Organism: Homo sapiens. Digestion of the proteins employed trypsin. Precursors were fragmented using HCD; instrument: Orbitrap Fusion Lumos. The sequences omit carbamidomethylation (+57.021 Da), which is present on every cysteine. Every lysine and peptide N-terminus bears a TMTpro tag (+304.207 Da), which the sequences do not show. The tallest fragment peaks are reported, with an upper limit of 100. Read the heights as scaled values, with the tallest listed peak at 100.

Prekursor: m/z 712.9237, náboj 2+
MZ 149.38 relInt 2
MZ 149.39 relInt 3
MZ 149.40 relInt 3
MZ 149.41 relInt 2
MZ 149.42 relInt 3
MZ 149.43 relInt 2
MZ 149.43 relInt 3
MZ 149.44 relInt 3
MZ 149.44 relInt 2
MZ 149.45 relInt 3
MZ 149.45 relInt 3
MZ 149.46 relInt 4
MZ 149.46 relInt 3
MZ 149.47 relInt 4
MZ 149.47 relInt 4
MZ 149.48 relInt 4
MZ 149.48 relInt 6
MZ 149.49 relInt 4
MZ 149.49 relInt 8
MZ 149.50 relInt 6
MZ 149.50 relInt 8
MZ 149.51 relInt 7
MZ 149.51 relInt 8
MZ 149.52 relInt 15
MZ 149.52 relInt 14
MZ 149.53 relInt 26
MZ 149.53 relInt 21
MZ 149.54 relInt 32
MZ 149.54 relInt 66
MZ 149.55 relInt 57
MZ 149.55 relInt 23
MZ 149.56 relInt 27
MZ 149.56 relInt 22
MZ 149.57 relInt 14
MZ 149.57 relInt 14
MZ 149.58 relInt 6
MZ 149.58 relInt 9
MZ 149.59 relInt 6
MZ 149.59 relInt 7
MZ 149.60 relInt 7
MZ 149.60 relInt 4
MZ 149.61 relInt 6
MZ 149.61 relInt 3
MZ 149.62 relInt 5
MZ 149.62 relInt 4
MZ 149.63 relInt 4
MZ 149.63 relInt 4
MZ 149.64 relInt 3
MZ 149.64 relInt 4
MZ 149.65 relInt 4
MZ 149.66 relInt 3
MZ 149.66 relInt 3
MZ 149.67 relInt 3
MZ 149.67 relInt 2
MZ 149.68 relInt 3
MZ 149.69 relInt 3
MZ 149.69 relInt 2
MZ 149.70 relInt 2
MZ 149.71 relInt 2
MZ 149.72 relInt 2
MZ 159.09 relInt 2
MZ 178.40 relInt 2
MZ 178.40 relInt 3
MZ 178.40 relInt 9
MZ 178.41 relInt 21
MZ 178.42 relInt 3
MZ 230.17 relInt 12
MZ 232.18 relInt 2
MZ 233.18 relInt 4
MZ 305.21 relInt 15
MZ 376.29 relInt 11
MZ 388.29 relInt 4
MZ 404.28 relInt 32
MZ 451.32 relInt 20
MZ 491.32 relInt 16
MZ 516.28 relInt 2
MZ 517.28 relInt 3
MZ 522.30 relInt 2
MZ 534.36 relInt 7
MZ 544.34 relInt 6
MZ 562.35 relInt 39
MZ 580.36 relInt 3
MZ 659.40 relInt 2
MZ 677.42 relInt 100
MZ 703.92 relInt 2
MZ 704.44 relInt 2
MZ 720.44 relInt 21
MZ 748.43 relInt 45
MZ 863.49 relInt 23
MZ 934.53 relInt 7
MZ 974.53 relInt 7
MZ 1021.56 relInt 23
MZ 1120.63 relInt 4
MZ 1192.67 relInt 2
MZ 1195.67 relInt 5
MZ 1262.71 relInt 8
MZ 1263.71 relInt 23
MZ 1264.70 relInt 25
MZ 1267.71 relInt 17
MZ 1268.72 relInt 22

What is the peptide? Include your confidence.
VSAWPEK
How sure: 99%
Runners-up: none close

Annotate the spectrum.
159.09 imm(W) | 305.21 whole tag | 376.29 a1 | 404.28 b1 | 451.32 y1 | 491.32 b2 | 534.36 a3 | 544.34 b3-H2O | 562.35 b3 | 580.36 y2 | 659.40 y3-H2O | 677.42 y3 | 703.92 p-H2O^2 | 720.44 a4 | 748.43 b4 | 863.49 y4 | 934.53 y5 | 974.53 b6 | 1021.56 y6

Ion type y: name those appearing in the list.
y1, y2, y3, y4, y5 and y6.

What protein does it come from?
Cytosolic non-specific dipeptidase (CNDP2, Q96KP4), residues 31 to 37.

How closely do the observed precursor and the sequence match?
Error in ppm: +0.6 (calculated m/z 712.9233).